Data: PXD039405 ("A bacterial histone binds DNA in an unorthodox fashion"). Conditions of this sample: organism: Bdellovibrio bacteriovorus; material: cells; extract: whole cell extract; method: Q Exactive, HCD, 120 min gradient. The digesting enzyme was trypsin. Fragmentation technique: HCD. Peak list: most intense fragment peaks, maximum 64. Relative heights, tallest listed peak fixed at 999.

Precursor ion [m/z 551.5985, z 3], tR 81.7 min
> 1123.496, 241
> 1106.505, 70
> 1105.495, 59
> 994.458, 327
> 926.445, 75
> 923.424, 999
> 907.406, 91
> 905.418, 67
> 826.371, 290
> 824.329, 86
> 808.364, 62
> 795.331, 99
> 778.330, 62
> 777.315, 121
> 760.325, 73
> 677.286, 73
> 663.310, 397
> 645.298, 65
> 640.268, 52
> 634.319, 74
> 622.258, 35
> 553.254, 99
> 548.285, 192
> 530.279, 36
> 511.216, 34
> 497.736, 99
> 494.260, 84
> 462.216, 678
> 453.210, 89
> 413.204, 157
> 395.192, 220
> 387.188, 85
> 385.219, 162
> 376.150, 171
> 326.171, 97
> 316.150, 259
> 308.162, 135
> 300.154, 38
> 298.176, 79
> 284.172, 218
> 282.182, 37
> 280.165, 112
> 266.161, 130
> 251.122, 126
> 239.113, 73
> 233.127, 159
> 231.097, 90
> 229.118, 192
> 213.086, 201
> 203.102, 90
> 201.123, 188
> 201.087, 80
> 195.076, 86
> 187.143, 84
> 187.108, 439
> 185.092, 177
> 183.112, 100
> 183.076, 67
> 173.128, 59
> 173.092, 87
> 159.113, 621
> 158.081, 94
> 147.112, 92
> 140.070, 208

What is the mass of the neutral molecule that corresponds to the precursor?
Using (m/z − 1.00728) × 3, the mass is 1651.774 Da.

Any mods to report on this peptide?
Nope.

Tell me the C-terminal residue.
Lysine, K.

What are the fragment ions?
y(1) 147.112; SV-CO internal 159.113; EA-CO internal 173.092; IS-CO internal 173.128; EA-H2O internal 183.076; IS-H2O internal 183.112; SV internal 187.108; EA internal 201.087; IS internal 201.123; a(2) 203.102; b(2)-H2O 213.086; VE internal 229.118; b(2) 231.097; TH internal 239.113; y(2)-H2O 266.161; y(2) 284.172; VEA internal 300.154; SVE internal 316.150; b(3)-H2O 326.171; PYD internal 376.150; y(3) 385.219; SVEA internal 387.188; b(4)-H2O 413.204; y(7)-H2O(2+) 453.210; y(7)(2+) 462.216; y(8)(2+) 497.736; b(5) 530.279; y(4) 548.285; y(9)-H2O(2+) 553.254; y(5)-H2O 645.298; y(5) 663.310; PYDYTH internal 777.315; y(6)-H2O 808.364; y(6) 826.371; y(7)-H2O 905.418; y(7) 923.424; y(8) 994.458; b(10) 1105.495; b(10) 13C 1106.505; y(9) 1123.496

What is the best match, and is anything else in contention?
ETISVEAPYDYTHK
Estimated confidence: very strong

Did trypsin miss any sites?
Zero.

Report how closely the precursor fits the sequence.
The calculated value is m/z 551.5983, and the resulting error is +0.4 ppm.

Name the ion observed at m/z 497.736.
You are looking at y(8)(2+) at m/z 497.736, which corresponds to the last 8 residues (APYDYTHK), charge 2+.

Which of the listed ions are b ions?
b2, b5 and b10.